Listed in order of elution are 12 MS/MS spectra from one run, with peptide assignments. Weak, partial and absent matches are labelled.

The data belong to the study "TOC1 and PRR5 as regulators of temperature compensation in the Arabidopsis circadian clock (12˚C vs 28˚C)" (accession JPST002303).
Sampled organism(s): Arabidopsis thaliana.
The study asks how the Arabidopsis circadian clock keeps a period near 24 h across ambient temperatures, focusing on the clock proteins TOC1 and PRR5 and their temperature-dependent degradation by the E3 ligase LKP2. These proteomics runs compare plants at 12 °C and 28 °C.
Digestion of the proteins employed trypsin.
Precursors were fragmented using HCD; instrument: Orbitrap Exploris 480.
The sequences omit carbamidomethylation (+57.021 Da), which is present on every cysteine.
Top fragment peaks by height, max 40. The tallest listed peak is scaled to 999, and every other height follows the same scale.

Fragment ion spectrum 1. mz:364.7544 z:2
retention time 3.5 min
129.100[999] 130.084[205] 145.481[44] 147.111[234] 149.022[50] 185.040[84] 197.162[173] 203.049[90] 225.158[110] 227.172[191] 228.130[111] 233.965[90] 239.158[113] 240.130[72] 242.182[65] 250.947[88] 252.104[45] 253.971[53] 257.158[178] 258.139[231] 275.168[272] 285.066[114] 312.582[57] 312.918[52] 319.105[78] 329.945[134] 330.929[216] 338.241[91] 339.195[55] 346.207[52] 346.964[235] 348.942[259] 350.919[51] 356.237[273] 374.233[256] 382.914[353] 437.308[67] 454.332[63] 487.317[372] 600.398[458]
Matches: no reliable match

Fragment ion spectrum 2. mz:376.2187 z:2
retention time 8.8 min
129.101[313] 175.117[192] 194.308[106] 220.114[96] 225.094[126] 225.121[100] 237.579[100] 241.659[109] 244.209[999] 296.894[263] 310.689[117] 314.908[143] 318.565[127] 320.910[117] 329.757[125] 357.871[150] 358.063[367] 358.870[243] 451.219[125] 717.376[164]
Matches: unidentified

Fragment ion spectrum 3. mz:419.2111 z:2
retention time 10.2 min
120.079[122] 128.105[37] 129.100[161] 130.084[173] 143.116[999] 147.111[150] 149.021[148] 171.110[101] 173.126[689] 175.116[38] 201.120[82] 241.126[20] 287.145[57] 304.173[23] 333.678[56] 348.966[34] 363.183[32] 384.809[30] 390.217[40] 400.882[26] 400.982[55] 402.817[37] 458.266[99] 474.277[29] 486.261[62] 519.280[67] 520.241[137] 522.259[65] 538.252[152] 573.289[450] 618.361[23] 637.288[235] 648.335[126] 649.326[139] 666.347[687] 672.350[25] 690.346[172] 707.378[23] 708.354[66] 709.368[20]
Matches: no peptide assigned

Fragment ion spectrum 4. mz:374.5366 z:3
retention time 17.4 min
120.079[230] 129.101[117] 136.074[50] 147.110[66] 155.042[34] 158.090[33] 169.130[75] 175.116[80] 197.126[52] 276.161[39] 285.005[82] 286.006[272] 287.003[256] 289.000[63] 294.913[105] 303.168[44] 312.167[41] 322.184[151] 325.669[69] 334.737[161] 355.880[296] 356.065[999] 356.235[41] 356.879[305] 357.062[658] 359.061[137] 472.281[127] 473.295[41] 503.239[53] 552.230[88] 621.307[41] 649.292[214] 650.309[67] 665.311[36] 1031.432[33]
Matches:
* TGKSEFPVTR [0.85]
Modified residues: none
Mass error: +0.3 ppm
Share of listed intensity explained: 12%
Source protein: Glycine-rich protein (At1g66820, Q9C9N4)
Organism: Arabidopsis thaliana
Assigned peaks: 120.079: imm. F, 158.090: y1-NH3, 175.116: y1, 276.161: y2, 472.281: y4, 503.239: b5, 650.309: b6

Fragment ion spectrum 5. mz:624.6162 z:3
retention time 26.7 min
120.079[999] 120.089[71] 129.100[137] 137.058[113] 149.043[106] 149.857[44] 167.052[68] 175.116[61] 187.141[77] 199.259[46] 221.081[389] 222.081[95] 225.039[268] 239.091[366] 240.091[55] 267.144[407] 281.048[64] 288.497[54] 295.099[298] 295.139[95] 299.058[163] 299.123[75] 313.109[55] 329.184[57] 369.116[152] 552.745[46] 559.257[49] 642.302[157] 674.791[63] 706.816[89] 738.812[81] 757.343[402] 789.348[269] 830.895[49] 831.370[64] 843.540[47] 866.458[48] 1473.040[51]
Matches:
* FFTETEENNQM[+15.9949]RGPR [0.30]
Assigned peaks: 120.079: imm. F, 175.116: y1, 267.144: a2, 295.139: b2, 559.257: y9++, 789.348: y13++

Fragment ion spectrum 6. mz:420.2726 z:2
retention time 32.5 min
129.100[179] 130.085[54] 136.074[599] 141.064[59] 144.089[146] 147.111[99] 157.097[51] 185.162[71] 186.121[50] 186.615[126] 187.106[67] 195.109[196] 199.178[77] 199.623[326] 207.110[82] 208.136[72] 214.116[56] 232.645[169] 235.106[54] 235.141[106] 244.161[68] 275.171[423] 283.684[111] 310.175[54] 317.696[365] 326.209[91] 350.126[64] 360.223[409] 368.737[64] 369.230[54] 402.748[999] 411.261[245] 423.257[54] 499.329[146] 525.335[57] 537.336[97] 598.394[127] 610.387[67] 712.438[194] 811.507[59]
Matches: not identified

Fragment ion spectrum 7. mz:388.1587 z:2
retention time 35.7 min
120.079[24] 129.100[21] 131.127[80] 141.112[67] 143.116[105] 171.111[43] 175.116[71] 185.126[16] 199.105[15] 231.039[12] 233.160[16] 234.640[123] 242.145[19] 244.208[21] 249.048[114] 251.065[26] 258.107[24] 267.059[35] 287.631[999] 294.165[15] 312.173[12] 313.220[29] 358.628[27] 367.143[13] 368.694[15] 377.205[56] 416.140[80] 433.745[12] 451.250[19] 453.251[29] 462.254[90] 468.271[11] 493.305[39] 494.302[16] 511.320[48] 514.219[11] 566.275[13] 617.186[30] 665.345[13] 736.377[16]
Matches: none found

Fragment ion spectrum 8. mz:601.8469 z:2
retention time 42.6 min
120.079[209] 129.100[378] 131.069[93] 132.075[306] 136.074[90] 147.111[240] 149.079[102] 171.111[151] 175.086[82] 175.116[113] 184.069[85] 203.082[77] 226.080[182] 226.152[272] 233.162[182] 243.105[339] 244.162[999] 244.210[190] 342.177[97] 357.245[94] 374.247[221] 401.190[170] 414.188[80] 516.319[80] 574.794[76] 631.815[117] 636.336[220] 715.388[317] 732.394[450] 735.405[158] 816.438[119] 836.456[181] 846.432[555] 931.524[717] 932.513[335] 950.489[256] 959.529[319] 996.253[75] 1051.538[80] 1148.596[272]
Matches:
* RVFITDNLPK [0.90]
Modified residues: none
Mass error: -2.2 ppm
Share of listed intensity explained: 36%
Assigned peaks: 120.079: imm. F, 129.100: y1-H2O, 147.111: y1, 226.152: y2-H2O, 244.162: y2, 357.245: y3, 516.319: b4, 732.394: b6, 846.432: b7

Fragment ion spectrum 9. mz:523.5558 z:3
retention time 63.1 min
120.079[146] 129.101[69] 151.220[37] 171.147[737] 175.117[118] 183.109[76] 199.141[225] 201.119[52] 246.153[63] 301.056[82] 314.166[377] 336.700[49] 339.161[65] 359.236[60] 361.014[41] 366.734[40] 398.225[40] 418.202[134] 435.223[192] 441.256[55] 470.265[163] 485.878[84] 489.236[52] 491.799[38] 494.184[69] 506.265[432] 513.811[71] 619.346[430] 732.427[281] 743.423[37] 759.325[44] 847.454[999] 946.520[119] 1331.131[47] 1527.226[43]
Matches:
* VVDGSSCNDEDMIK [0.45]
Assigned peaks: 129.101: y1-H2O, 171.147: a2, 199.141: b2, 314.166: b3, 489.236: y4-NH3, 506.265: y4

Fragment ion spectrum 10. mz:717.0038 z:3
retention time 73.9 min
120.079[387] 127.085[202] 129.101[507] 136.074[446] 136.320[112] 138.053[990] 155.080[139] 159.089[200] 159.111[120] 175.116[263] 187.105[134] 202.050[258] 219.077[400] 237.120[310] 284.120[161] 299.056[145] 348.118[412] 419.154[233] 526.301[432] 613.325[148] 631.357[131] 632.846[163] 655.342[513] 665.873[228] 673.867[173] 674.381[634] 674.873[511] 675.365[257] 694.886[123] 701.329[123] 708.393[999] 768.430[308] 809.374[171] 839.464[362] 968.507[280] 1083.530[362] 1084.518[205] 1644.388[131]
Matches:
* AM[+15.9949]EALSEGNFDEAIEHLTR [0.99]
Modified residues: oxidation on M2
Mass error: +4.8 ppm
Share of listed intensity explained: 39%
Assigned peaks: 120.079: imm. F, 155.080: b2-CH4SO, 175.116: y1, 219.077: b2, 284.120: b3-CH4SO, 348.118: b3, 419.154: b4, 526.301: y4, 655.342: y5, 701.329: y12++, 768.430: y6, 809.374: y14++, 839.464: y7, 968.507: y8, 1083.530: y9

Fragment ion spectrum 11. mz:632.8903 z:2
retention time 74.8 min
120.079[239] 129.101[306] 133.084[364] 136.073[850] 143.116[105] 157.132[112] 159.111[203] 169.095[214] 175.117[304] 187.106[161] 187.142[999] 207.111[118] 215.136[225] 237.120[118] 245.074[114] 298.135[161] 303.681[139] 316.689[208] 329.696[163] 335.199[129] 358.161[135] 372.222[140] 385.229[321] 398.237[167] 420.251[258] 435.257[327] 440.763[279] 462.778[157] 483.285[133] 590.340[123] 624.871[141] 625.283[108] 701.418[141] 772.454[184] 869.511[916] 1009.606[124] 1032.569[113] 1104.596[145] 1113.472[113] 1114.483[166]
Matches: no reliable match

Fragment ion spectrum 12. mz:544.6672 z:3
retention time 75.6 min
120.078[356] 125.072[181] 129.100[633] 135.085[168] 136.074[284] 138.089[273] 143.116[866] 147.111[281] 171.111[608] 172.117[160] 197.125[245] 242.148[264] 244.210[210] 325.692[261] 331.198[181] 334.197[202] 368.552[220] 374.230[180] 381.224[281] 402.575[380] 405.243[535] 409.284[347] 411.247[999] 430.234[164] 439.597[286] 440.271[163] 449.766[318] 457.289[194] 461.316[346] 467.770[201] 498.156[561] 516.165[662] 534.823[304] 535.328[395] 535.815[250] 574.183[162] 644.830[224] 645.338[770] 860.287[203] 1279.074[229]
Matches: no reliable match